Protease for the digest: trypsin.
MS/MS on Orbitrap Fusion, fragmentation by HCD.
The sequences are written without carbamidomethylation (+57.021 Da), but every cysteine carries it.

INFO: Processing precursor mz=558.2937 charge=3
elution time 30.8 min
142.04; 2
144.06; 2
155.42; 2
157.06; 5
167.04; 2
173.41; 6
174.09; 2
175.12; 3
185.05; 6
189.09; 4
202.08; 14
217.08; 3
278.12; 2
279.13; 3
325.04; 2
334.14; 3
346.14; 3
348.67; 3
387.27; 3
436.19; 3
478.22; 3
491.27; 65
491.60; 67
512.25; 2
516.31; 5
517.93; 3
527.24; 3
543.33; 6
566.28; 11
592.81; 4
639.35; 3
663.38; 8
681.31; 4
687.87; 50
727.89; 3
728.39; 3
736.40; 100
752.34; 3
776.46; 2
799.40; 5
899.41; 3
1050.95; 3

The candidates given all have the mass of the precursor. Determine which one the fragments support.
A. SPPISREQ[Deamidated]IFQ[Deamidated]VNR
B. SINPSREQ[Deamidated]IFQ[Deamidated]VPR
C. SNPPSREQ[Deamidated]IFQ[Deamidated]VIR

Choose C, SNPPSREQ[Deamidated]IFQ[Deamidated]VIR.

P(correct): 0.95
Marked peaks: {"736.40": "y12++", "491.60": "y12+++ iso1", "491.27": "y12+++", "687.87": "y11++", "202.08": "b2", "663.38": "y5", "185.05": "b2-NH3", "516.31": "y4", "728.39": "y12-NH3++ iso1", "727.89": "y12-NH3++", "387.27": "y3", "175.12": "y1", "639.35": "y10++", "776.46": "y6", "174.09": "a2"}